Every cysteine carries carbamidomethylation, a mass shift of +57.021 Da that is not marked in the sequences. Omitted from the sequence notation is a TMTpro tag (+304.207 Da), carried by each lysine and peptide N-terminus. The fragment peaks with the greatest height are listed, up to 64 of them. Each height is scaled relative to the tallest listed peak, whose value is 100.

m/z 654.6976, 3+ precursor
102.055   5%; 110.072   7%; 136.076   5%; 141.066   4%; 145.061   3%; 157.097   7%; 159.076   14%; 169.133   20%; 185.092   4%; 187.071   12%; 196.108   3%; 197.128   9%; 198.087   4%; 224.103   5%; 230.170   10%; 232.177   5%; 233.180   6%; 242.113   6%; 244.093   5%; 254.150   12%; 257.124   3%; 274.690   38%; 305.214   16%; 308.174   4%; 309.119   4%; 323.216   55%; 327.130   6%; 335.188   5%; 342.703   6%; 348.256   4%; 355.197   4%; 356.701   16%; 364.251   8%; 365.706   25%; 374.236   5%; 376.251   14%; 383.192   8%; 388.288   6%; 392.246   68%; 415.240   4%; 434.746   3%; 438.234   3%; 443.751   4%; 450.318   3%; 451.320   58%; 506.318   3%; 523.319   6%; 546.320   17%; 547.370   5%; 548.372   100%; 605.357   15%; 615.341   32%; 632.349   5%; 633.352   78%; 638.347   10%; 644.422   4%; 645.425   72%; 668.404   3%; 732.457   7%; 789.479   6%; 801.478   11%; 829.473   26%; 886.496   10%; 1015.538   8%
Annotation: 102.055 immonium E, 141.066 internal GT-H2O, 145.061 internal GS, 157.097 internal VG, 159.076 internal GT, 169.133 internal PV-CO, 185.092 internal SP, 187.071 internal GE, 197.128 internal PV, 224.103 internal PGS-H2O, 242.113 internal PGS, 244.093 internal GEG, 254.150 internal PVG, 274.690 y2++, 305.214 tag ion, 323.216 y3++, 364.251 a1, 383.192 internal PVGE, 392.246 b1, 438.234 internal PGSPV, 451.320 y1, 546.320 b3, 548.372 y2, 605.357 a4, 615.341 b4-H2O, 633.352 b4, 645.425 y3, 732.457 y4, 789.479 y5, 801.478 a6, 829.473 b6, 886.496 b7, 1015.538 b8
Match: SPGSPVGEGTGSPPK (99%)
Formula: C73[13C]14H142N18[15N]4O28 | Theoretical neutral mass: 1961.0715 Da | Neutral mass: 1961.071 Da

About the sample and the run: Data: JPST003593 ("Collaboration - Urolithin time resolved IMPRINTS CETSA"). The sample was prepared from Homo sapiens. Experimental condition: strain: HEK293; material: cells; fraction: 8. Proteolysis: trypsin. Recorded with HCD fragmentation (instrument: Q Exactive).